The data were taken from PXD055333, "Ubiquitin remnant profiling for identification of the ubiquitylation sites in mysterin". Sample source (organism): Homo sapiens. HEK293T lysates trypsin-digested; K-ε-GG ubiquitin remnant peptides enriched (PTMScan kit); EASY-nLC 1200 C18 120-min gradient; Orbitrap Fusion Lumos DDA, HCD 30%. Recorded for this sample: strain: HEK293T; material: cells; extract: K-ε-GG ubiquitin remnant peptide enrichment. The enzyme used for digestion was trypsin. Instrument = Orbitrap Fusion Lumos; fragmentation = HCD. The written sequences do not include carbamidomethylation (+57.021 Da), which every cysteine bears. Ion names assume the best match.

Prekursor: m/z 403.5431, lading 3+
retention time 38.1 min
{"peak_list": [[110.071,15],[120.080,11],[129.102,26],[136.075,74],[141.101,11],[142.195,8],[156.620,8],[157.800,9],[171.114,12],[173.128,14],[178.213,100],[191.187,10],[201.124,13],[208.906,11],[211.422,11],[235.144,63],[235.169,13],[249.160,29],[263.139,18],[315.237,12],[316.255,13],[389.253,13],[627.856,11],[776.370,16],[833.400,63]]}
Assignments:
ion	m/z
y1-H2O	129.102
immonium Y	136.075
int IG	171.114
a2	235.144
b2	263.139
y2	389.253
y5	776.370
y6	833.400
Peptide call: VYIGEEEK(+114.04)K - high
Formula: C53H85N13O19
Mass error: -0.8 ppm
Bond coverage: 4 of 8
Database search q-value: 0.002
Order not fixed by the main ion series: V1-Y2, K8-K9